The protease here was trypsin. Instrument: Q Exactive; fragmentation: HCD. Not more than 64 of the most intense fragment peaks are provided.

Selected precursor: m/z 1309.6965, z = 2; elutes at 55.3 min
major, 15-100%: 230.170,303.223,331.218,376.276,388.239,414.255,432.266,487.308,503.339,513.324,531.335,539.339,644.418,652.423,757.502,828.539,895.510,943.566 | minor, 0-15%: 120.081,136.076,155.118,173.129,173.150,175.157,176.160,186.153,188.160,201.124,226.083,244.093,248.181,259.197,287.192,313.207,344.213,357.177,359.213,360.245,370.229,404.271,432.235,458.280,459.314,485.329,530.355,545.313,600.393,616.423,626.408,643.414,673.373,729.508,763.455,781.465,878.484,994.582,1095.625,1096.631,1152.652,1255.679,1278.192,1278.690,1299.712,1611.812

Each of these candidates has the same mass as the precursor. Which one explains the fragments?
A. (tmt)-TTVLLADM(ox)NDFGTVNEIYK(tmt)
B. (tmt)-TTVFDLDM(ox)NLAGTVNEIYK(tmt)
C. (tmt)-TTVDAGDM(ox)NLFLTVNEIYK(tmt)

Option A: (tmt)-TTVLLADM(ox)NDFGTVNEIYK(tmt). b and y ions matched in the spectrum: 16 for A, 11 for B and 10 for C.

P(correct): 0.99
Assigned peaks:
y1 +K(tmt) 376.276
y2 +Y 539.339
y3 +I 652.423
y4 +E 781.465
y5 +N 895.510
y6 +V 994.582
y7 +T 1095.625
y8 +G 1152.652
y9 +F 1299.712
b1 +(tmt)-T 331.218
b2 +T 432.266
b3 +V 531.335
b4 +L 644.418
b5 +L 757.502
b6 +A 828.539
b7 +D 943.566
y4-H2O 763.455
y5-NH3 878.484
y12-CH4SO 1611.812
b2-H2O 414.255
b3-H2O 513.324
b4-H2O 626.408
b10-CH4SO 1255.679
a1 303.223
a2 404.271
a3 503.339
a4 616.423
a5 729.508
internal-TV-CO 173.129
internal-TV 201.124
internal-NE-H2O 226.083
internal-NE 244.093
internal-NEI 357.177
F immonium 120.081
Y immonium 136.076
cleaved tag 230.170
y7 isotope 1096.631